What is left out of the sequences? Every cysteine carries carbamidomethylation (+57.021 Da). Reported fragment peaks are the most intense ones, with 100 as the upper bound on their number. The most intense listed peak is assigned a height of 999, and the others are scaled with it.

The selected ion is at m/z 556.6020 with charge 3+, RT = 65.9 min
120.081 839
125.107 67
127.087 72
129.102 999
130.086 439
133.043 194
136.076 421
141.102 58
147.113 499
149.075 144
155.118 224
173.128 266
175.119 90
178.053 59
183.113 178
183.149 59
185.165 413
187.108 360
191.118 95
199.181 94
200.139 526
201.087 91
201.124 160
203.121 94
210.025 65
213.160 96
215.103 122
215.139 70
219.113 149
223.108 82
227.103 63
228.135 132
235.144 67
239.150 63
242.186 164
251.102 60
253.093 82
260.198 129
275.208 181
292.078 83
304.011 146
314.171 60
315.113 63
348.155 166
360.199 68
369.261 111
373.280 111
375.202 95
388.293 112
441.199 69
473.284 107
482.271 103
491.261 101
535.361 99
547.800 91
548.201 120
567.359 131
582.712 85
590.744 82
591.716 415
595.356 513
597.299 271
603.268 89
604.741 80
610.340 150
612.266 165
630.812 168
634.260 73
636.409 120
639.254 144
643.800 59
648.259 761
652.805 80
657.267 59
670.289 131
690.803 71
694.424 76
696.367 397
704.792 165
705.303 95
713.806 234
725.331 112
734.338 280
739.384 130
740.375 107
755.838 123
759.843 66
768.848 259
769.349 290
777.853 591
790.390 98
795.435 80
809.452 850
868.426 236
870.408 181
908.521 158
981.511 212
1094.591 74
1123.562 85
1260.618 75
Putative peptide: LSYVSTASGFEDLLK, carrying a potassium ion in place of a proton (+37.956 Da) at an undetermined site (0.90)
Measured neutral mass: 1666.784 Da
What each peak is: 129.102 (y1-H2O), 120.081 (immonium F), 777.853 (y14++), 147.113 (y1), 130.086 (y1-NH3), 136.076 (immonium Y), 769.349 (y14-NH3++), 734.338 (y13++), 173.128 (a2), 768.848 (y14-H2O++), 183.113 (b2-H2O), 242.186 (y2-H2O), 201.124 (b2), 260.198 (y2), 725.331 (y13-H2O++), 373.280 (y3), 603.268 (y11++), 652.805 (y12++), 643.800 (y12-H2O++)

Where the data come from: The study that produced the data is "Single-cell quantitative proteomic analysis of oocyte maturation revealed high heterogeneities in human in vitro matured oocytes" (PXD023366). Species of origin: Homo sapiens. The digest was prepared with trypsin. MS2 spectra: HCD, acquired on Q Exactive HF.